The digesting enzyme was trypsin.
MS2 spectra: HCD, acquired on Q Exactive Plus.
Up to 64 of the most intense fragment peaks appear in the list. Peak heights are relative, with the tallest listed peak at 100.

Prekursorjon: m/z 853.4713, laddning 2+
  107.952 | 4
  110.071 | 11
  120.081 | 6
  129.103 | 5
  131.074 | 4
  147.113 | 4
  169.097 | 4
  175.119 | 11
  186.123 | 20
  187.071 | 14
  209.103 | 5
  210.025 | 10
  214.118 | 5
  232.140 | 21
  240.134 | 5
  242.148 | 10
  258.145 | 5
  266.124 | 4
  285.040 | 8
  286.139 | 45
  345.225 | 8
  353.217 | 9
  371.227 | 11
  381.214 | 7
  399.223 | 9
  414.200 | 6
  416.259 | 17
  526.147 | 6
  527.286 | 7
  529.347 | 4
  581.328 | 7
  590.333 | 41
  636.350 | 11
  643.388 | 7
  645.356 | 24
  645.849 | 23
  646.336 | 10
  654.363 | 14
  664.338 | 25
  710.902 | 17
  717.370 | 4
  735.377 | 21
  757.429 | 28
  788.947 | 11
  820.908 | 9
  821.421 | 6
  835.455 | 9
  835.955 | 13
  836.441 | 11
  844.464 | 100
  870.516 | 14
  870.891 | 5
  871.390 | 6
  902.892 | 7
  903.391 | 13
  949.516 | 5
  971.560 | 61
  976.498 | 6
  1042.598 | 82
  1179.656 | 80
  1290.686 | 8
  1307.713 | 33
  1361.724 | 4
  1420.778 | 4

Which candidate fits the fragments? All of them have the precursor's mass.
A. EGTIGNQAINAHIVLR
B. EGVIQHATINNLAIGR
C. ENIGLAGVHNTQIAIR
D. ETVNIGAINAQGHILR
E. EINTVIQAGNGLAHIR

Candidate B, EGVIQHATINNLAIGR. Looking at matched b and y ions, we get 3 for A, 26 for B, 6 for C, 2 for D and 2 for E.

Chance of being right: 99%
Annotated peaks:
175.119	y1+
232.140	y2+
345.225	y3+
416.259	y4+
529.347	y5+
643.388	y6+
757.429	y7+
870.516	y8+
971.560	y9+
1042.598	y10+
1179.656	y11+
590.333	y11++
1307.713	y12+
654.363	y12++
710.902	y13++
788.947	y15++
187.071	b2+
286.139	b3+
399.223	b4+
527.286	b5+
664.338	b6+
735.377	b7+
949.516	b9+
1290.686	b12+
645.849	b12++
1361.724	b13+
581.328	y11-H2O++
645.356	y12-H2O++
381.214	b4-H2O+
646.336	b6-H2O+
717.370	b7-H2O+
258.145	a3+
371.227	a4+
636.350	a6+
844.464	prec-H2O++
209.103	internal HA
242.148	internal IQ
266.124	internal QH
110.071	Imm-H